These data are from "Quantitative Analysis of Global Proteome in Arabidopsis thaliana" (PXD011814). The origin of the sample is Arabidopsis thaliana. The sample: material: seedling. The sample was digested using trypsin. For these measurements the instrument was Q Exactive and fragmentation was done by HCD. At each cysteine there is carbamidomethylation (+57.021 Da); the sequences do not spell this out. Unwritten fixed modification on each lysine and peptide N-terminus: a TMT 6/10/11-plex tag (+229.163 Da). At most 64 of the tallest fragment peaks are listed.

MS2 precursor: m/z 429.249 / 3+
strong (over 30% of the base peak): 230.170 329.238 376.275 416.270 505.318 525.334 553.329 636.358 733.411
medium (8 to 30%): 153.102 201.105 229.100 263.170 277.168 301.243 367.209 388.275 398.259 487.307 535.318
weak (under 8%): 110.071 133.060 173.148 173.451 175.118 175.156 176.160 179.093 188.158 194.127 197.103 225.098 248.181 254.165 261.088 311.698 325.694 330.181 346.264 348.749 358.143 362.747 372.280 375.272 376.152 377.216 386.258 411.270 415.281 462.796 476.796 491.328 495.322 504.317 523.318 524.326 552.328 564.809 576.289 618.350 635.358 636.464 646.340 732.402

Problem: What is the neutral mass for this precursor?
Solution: Neutral mass = 3 × (m/z − 1.00728) = 1284.725 Da.

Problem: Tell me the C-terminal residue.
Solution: Lysine [K].

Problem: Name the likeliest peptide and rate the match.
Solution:
1) VSHPMEK (confident, 99%)

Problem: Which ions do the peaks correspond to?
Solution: 376.275 = y1 | 505.318 = y2 | 636.358 = y3 | 733.411 = y4 | 367.209 = y4(2+) | 329.238 = b1 | 416.270 = b2 | 553.329 = b3 | 277.168 = b3(2+) | 325.694 = b4(2+) | 487.307 = y2-H2O | 618.350 = y3-H2O | 398.259 = b2-H2O | 535.318 = b3-H2O | 301.243 = a1 | 388.275 = a2 | 525.334 = a3 | 197.103 = internal SH-CO | 201.105 = internal PM-CO | 225.098 = internal SH | 229.100 = internal PM | 261.088 = internal ME | 358.143 = internal PME | 110.071 = imm H | 230.170 = tag ion

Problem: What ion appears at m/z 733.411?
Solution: m/z 733.411 = y4; the last 4 residues (PMEK), charge 1+.

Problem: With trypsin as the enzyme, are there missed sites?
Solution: No, none.